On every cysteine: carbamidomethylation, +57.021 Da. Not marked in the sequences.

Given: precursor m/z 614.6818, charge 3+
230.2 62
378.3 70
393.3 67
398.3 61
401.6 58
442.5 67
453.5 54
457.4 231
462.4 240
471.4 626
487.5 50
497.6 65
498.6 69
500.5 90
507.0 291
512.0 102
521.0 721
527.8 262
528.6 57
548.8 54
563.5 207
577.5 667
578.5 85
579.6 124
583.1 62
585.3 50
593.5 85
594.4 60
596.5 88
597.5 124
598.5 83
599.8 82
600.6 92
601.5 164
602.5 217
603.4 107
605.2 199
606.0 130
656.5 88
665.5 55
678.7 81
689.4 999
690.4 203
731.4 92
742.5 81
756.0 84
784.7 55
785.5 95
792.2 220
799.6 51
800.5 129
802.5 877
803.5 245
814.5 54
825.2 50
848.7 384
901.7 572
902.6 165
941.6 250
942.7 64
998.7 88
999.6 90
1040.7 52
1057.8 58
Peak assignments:
y4: 487.5
y5 +D: 602.5
y6 +S: 689.4
y7 +L: 802.5
y8 +V: 901.7
y10 +GV: 1057.8
b3 +RKI: 398.3
b5 +EE: 656.5
b6 +E: 785.5
b6++: 393.3
b8 +GV: 941.6
b8++: 471.4
b9 +V: 1040.7
b9++: 521.0
b10++ +L: 577.5
b12++ +SD: 678.7
b13++ +Q: 742.5
b14++ +V: 792.2
b15++ +L: 848.7
y8-H2O++: 442.5
b8-H2O++: 462.4
b9-H2O++: 512.0
a7: 814.5
y5 M+1: 603.4
y6 M+1: 690.4
y7 M+1: 803.5
y8 M+1: 902.6
b8 M+1: 942.7
Candidates:
- RKIEEEGVVLSDQVLK | 99%
PTMs: none
Calculated mass: 1841.0258 Da
Error: -1.2 ppm
Protein: Xanthine phosphoribosyltransferase (xpt, P42085)
Position in protein: 6-21
Protein's organism: Bacillus subtilis
Order not shown by the fragments: R1-I3, G7-V8

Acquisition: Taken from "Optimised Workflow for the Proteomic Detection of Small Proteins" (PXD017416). Organism(s): Bacillus subtilis subsp. subtilis str. 168. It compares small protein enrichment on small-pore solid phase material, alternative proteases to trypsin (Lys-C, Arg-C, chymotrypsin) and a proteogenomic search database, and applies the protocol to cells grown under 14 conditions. Conditions of this sample: strain: 168 trp+; material: cells (intracellular proteins); extract: Lys-C digest; method: LTQ Orbitrap Elite, CID. The peptides result from digestion with trypsin. Fragmentation method: CID. MS2 resolution: low (0.5 m/z tolerance).